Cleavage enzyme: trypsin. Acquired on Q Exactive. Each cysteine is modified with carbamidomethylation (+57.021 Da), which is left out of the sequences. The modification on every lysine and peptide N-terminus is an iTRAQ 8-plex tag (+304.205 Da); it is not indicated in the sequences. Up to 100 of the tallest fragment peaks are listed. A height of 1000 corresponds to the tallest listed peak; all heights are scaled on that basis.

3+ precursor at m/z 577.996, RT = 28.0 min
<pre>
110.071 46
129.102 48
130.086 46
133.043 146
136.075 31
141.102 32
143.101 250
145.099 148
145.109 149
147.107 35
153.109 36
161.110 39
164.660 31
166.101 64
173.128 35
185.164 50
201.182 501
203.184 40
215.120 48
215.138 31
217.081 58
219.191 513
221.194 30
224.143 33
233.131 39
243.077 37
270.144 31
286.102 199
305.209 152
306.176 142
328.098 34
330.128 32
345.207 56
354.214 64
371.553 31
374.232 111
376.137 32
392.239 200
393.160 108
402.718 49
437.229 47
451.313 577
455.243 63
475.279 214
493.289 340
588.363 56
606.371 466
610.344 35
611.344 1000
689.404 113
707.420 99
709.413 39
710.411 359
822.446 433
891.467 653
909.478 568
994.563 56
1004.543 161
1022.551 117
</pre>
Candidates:
#1 STLTDSLVCK (confidence 99%)
Modifications: only the fixed ones | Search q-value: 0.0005
Ion assignments: 133.043 (Imm-C(cam)), 215.138 (internal TL), 217.081 (internal TD), 305.209 (tag ion), 306.176 (y2(2+)), 392.239 (b1), 451.313 (y1), 475.279 (b2-H2O), 493.289 (b2), 588.363 (b3-H2O), 606.371 (b3), 611.344 (y2), 689.404 (b4-H2O), 707.420 (b4), 710.411 (y3), 822.446 (b5), 891.467 (b6-H2O), 909.478 (b6), 994.563 (a7), 1004.543 (b7-H2O), 1022.551 (b7)